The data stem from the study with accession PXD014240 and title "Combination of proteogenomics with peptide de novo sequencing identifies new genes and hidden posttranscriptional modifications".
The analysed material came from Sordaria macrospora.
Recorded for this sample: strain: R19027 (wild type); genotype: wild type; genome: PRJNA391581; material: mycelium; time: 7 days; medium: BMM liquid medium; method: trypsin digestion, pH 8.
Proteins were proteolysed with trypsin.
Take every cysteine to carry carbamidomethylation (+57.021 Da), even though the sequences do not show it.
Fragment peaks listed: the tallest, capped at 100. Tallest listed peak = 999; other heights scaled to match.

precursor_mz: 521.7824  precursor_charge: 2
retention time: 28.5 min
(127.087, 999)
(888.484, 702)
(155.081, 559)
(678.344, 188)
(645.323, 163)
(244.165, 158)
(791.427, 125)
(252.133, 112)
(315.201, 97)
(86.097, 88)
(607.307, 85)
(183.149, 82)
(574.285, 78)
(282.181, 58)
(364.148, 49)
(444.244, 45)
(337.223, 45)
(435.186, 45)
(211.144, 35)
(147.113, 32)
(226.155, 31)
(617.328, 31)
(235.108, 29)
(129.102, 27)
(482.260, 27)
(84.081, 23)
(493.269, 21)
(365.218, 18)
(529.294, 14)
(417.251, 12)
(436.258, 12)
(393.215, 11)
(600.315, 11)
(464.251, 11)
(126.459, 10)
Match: GPPIAYEAPK
Confidence: 99%
Modified residues: none; Precursor mass error: +0.7 ppm; Intensity explained: 97%
Peaks accounted for:
147.11	y1 +K
244.17	y2 +P
315.20	y3 +A
444.24	y4 +E
607.31	y5 +Y
678.34	y6 +A
791.43	y7 +I
888.48	y8 +P
493.27	y9^2 +P
155.08	b2 +GP
252.13	b3 +P
365.22	b4 +I
436.26	b5 +A
129.10	y1-18
226.16	y2-18
127.09	a2
337.22	a4
183.15	internal PI-28
211.14	internal PI
235.11	internal AY
282.18	internal PIA
364.15	internal AYE
435.19	internal AYEA
574.29	internal PIAYE
645.32	internal PIAYEA
84.08	imm. K-17
86.10	imm. L/I